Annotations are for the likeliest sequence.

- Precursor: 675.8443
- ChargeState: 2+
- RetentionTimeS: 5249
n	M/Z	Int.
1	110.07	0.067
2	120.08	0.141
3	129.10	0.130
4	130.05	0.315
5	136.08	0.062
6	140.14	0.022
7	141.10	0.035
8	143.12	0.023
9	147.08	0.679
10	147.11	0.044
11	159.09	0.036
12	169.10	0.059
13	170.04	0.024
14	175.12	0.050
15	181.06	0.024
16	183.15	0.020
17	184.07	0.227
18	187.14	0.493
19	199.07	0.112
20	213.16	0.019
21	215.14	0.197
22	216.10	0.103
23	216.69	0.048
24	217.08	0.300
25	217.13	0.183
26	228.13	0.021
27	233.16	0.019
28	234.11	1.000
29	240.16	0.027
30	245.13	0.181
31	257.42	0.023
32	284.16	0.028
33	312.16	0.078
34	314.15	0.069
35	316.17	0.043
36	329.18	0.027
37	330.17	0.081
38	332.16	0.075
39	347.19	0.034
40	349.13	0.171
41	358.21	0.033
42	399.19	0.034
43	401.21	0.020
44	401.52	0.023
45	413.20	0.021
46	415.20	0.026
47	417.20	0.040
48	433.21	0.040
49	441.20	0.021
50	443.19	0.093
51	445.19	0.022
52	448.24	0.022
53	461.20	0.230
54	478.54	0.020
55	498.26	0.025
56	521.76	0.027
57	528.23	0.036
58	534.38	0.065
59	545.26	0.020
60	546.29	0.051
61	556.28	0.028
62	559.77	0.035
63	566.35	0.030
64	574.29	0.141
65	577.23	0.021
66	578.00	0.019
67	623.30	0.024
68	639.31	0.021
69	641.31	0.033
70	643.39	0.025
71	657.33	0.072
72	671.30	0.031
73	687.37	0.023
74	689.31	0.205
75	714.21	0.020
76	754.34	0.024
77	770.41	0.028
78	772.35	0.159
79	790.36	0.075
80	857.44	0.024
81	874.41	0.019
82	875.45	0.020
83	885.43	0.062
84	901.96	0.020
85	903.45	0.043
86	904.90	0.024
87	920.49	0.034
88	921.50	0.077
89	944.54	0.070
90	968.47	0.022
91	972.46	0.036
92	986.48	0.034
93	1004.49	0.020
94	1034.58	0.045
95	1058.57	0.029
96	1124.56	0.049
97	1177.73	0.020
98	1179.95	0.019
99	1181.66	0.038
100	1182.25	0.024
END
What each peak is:
120.08 imm. F
130.05 y1-NH3
147.08 y1
187.14 a2
215.14 b2
216.10 y2-H2O
217.08 y2-NH3
217.13 internal-PF-CO
234.11 y2
245.13 internal-PF
314.15 internal-PFS-H2O
329.18 y3-H2O
330.17 y3-NH3
332.16 internal-PFS
347.19 y3
358.21 internal-LPF
417.20 internal-DTLS
445.19 internal-SEID
448.24 y4
461.20 internal-PFSE
545.26 y5-H2O
546.29 b5
574.29 internal-PFSEI
657.33 b6-H2O
689.31 internal-PFSEID
770.41 b7-H2O
875.45 a8
885.43 b8-H2O
903.45 b8
986.48 b9-H2O
1004.49 b9
ID: TLPFSEIDTLSQ
Estimated probability: 99%
Cleavages seen: 6 of 11 | Protein match: leucine--tRNA ligase (A0A0F7SJW3) | Species: Phaffia rhodozyma | Precursor neutral mass: 1349.674 Da | Termini: one end was not made by the enzyme

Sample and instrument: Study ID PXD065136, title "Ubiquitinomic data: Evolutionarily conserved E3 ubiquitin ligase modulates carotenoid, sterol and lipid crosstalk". Organism(s): Phaffia rhodozyma. Sample details: strain: CBS 6938; genotype: wild type; material: cells; time: 12 h culture; extract: K-ε-GG ubiquitin remnant peptide enrichment. Proteolysis was carried out with trypsin. Fragment spectra were generated by HCD and measured on Q Exactive HF-X.